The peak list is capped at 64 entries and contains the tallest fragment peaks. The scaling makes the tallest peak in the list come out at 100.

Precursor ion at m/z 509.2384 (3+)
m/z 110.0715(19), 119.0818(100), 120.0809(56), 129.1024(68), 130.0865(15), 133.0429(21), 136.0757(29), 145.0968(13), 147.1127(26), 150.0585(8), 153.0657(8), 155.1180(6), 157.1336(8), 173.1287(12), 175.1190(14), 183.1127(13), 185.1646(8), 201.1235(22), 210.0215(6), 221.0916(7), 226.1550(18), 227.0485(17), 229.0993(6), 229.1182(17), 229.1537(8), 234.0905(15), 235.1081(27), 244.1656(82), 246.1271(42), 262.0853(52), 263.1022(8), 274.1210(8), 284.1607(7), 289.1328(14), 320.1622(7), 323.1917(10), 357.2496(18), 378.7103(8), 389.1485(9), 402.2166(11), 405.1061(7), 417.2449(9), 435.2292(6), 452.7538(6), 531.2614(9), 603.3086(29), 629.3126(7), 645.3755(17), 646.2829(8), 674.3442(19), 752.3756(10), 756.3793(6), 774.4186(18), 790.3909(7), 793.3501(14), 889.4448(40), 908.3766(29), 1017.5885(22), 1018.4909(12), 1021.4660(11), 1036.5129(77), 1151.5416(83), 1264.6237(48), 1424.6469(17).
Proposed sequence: TC(+57.02)IDFDEC(+57.02)KLPK (very strong)
PTMs: carbamidomethylation on C2 and carbamidomethylation on C8 | Molecular formula: C65H104N16O22S2 | Theoretical neutral mass: 1524.6953 Da | Error: -1.2 ppm | Backbone bonds with an ion: 10 of 11 | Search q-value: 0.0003 | Protein match: EGF-like domain-containing protein (NEMVEDRAFT_v1g80370, A7RGE4) | Neutral mass: 1524.693 Da | Residues the ladder does not order: C8-K9
Fragment assignments: imm F (120.0809) | y_1-H2O (129.1024) | y_1-NH3 (130.0865) | imm C(cam) (133.0429) | y_1 (147.1127) | internal ID-CO (201.1235) | y_2-H2O (226.1550) | internal ID (229.1182) | a_2 (234.0905) | internal DF-CO (235.1081) | y_2 (244.1656) | internal C(+57.02)I-CO (246.1271) | b_2 (262.0853) | internal DF (263.1022) | internal C(+57.02)I (274.1210) | internal C(+57.02)K (289.1328) | y_5++ (323.1917) | y_3 (357.2496) | y_6-H2O++ (378.7103) | internal C(+57.02)ID (389.1485) | internal C(+57.02)KL (402.2166) | internal DEC(+57.02) (405.1061) | internal EC(+57.02)KL (531.2614) | y_5 (645.3755) | y_6 (774.4186) | y_7 (889.4448) | y_8 (1036.5129) | y_9 (1151.5416) | y_10 (1264.6237) | y_11 (1424.6469)

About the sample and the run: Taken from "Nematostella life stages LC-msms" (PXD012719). Taxon: Nematostella vectensis. The digestion used trypsin. Acquisition instrument: Q Exactive. Fragment m/z values are singly charged equivalents where a charge could be assigned, and as recorded otherwise.